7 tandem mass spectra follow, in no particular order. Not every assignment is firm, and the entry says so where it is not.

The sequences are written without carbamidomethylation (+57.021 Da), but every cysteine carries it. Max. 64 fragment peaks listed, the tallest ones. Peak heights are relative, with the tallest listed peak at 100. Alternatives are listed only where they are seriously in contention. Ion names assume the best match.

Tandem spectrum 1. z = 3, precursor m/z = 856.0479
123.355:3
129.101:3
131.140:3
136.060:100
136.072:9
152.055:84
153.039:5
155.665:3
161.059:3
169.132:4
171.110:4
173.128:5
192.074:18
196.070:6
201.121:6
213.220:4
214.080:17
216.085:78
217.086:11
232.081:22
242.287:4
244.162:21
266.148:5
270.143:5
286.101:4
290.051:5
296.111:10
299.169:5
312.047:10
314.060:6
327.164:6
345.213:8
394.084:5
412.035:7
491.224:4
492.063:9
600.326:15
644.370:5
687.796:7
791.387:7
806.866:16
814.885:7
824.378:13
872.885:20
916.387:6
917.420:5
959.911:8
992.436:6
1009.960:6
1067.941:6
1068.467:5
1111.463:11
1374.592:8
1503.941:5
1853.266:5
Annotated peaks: no assignments
Ranked matches: unidentified

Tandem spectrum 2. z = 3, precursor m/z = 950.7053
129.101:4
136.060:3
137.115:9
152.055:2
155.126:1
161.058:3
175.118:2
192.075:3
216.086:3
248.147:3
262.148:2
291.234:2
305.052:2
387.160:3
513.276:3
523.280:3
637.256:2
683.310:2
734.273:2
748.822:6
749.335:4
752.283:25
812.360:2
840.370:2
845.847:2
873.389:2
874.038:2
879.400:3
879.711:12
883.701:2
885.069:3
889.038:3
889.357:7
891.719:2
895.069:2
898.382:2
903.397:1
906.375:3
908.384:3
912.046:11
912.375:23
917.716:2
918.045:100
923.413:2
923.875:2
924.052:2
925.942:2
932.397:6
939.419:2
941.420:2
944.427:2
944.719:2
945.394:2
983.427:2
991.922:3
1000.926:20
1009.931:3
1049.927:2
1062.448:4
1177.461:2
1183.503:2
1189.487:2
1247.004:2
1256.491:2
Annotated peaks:
  175.118 y1 +R
  262.148 y2 +S
  683.310 y6
  812.360 y7 +E
  1062.448 y9 +SY
  1177.461 y10 +D
  748.822 y12(2+) +YR
  1049.927 y18(2+)
  387.160 b3 +DRD
  637.256 b5 +YS
  752.283 b6 +D
  889.357 b7 +H
  840.370 y15-98(2+)
  923.875 y16-18(2+)
  932.397 y17-98(2+)
  1000.926 y18-98(2+)
  1183.503 y21-98(2+)
  734.273 b6-18
  1256.491 b12-98
  845.847 b15-98(2+)
  918.045 parent-98(3+)
  944.719 parent-18(3+)
  749.335 y12(2+) 13C
Ranked matches:
1) DRDYSDHPSGGS(+79.97)YRDSYESYGNSR	moderate, 70%
2) DRDYSDHPS(+79.97)GGSYRDSYESYGNSR	very low, 25%
The fragments leave the site open.

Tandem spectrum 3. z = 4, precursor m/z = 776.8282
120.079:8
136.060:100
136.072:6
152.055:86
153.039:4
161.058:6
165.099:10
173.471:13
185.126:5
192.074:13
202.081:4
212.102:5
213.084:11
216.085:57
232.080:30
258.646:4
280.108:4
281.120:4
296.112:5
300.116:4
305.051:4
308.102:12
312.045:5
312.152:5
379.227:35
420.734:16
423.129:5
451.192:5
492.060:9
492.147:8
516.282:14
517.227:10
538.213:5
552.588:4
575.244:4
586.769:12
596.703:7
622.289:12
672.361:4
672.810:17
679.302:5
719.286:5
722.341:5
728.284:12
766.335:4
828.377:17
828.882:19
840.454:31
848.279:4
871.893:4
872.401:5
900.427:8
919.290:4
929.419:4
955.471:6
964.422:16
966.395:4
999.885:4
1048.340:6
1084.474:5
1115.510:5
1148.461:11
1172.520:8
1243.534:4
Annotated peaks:
  185.126 y1 +R(+10.01)
  379.227 y3 +PP
  516.282 y4 +H
  258.646 y4(2+)
  672.361 y6 +GV
  840.454 y8 +PA
  420.734 y8(2+)
  955.471 y9 +D
  1115.510 y10 +C
  1172.520 y11 +G
  586.769 y11(2+)
  1243.534 y12 +A
  622.289 y12(2+)
  672.810 y13(2+) +T
  722.341 y14(2+) +V
  828.377 y16(2+) +PD
  552.588 y16(3+)
  871.893 y17(2+) +S
  964.422 y19(2+) +AN
  848.279 b8
  919.290 b9 +A
  1048.340 b10 +E
  1084.474 y21-18(2+)
  451.192 b5-18
  538.213 b6-98
  300.116 int. SPD
  312.152 int. PDV
  828.882 y16(2+) 13C
  872.401 y17(2+) 13C
Ranked matches:
1) AGEPNS(+79.97)PDAEEANSPDVTAGCDPAGVHPPR(+10.01)	very high, 98%
Intensity explained: 36%

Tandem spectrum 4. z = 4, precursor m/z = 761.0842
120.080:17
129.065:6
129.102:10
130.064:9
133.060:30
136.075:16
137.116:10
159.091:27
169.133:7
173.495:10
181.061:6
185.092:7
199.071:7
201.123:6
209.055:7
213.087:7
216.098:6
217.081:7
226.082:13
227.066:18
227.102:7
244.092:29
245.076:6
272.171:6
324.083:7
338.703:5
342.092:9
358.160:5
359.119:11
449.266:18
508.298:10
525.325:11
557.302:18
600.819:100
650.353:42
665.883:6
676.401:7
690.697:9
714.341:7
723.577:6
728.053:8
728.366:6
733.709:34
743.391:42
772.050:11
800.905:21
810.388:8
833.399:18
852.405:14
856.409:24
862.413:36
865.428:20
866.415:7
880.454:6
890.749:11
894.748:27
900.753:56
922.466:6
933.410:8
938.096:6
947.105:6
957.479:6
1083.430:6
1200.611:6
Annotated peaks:
  272.171 y2 +PR
  525.325 y4 +PR
  449.266 y8(2+)
  557.302 y10(2+) +SE
  600.819 y11(2+) +S
  650.353 y12(2+) +V
  743.391 y13(2+) +W
  800.905 y14(2+) +D
  865.428 y15(2+) +E
  957.479 y17(2+) +AL
  690.697 y18(3+) +R
  733.709 y19(3+) +E
  772.050 y20(3+) +D
  810.388 y21(3+) +D
  933.410 y24(3+) +DSS(+79.97)
  244.092 b2 +DQ
  359.119 b3 +D
  508.298 y4-17
  226.082 b2-18
  227.066 b2-17
  342.092 b3-17
  216.098 a2
  199.071 int. SE-18
  217.081 int. SE
  245.076 int. DE
  358.160 int. LED
  159.091 imm(W)
Ranked matches:
1) DQDSS(+79.97)DDERALEDWVSSETSALPRPR	low, 50%
2) DQDS(+79.97)SDDERALEDWVSSETSALPRPR	low, 50%
The fragments leave the site open.

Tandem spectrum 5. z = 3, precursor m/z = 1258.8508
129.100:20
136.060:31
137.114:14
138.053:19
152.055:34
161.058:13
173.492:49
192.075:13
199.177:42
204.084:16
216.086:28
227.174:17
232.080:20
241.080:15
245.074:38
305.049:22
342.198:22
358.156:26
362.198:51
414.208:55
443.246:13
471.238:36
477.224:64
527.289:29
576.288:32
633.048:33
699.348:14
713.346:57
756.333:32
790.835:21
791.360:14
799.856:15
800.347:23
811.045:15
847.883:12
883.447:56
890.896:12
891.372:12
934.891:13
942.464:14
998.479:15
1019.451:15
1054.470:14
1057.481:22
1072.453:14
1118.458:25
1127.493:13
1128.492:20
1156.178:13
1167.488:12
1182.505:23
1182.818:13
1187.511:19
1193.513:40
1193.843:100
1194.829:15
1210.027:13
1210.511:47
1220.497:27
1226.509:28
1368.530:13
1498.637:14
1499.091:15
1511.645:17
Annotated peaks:
  362.198 y3 +SQK
  477.224 y4 +D
  576.288 y5 +V
  713.346 y6 +H
  883.447 y8 +GI
  998.479 y9 +D
  1127.493 y10 +E
  227.174 b2 +IL
  342.198 b3 +D
  471.238 b4 +E
  699.348 b6 +LD
  942.464 b8 +KD
  1057.481 b9 +D
  1511.645 b13
  756.333 b13(2+)
  799.856 b14(2+) +S
  129.100 y1-18
  790.835 b14-18(2+)
  847.883 b15-17(2+)
  890.896 b16-98(2+)
  1019.451 b18-98(2+)
  1167.488 b20-18(2+)
  199.177 a2
  443.246 a4
  358.156 int. LDE
  800.347 b14(2+) 13C
Ranked matches:
1) ILDELDKDDSTHESLS(+79.97)QESES(+79.97)EEDGIHVDSQK	low, 45%
2) ILDELDKDDSTHESLS(+79.97)QES(+79.97)ESEEDGIHVDSQK	very low, 30%
3) ILDELDKDDSTHES(+79.97)LSQESES(+79.97)EEDGIHVDSQK	very low, 10%
4) ILDELDKDDSTHES(+79.97)LSQES(+79.97)ESEEDGIHVDSQK	very low, 5%
The fragments leave the site open.

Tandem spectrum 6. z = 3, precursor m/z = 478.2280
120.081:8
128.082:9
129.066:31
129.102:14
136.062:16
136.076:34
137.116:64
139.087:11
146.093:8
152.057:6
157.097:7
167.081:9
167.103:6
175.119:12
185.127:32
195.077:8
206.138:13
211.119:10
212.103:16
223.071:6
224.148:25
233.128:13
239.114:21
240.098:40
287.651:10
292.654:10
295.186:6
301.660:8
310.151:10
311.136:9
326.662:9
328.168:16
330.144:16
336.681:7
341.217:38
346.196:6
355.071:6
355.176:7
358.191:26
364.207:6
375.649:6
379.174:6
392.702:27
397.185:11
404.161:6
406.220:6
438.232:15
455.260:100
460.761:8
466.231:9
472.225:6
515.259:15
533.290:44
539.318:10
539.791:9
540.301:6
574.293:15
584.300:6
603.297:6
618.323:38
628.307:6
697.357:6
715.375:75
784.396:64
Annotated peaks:
  185.127 y1 +R(+10.01)
  341.217 y3 +GV
  455.260 y4 +N
  618.323 y5 +Y
  715.375 y6 +P
  358.191 y6(2+)
  438.232 y4-17
  784.396 y7-98
  392.702 y7-98(2+)
  460.761 y8-98(2+)
  539.791 y10-98(2+)
  239.114 b2-18
  240.098 b2-17
  310.151 b3-18
  311.136 b3-17
  397.185 b4-18
  533.290 b5-18
  472.225 parent-18(3+)
  129.102 int. GV-28
  157.097 int. GV
  206.138 int. SK(+8.01)-18
  224.148 int. SK(+8.01)
  295.186 int. ASK(+8.01)
  136.076 imm(Y)
  540.301 y10-98(2+) 13C
Ranked matches:
1) QQASK(+8.01)S(+79.97)PYNGVR(+10.01)	very high, 98%
Intensity explained: 61%

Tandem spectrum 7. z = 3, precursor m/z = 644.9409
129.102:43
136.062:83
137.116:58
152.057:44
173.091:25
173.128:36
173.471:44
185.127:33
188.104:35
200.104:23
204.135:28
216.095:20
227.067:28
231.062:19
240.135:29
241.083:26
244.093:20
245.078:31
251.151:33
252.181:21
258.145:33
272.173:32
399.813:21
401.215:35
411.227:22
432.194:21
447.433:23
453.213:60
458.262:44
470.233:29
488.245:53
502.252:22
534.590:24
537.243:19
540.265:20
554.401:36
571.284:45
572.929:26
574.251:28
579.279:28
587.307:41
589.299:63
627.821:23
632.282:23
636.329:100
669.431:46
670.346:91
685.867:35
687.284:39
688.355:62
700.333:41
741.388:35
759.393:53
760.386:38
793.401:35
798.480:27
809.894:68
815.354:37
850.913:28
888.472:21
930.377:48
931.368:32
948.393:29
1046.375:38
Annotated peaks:
  204.135 y2 +GK
  687.284 y6
  1046.375 y9 +DDE
  258.145 b2 +KE
  458.262 b4 +TV
  587.307 b5 +E
  688.355 b6 +T
  759.393 b7 +A
  129.102 y1-18
  401.215 y4-98
  488.245 y5-98
  589.299 y6-98
  948.393 y9-98
  574.251 y11-98(2+)
  240.135 b2-18
  670.346 b6-18
  741.388 b7-18
  760.386 b7 13C
Ranked matches:
1) KETVETAQDDETSS(+79.97)QGK	high, 95%
2) KETVETAQDDETS(+79.97)SQGK	very low, 5%
The fragments leave the site open.
Intensity explained: 33%

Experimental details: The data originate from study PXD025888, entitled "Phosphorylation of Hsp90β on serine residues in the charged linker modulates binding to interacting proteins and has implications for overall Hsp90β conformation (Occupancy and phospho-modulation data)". Organism(s): Homo sapiens. Acquired on Orbitrap Fusion.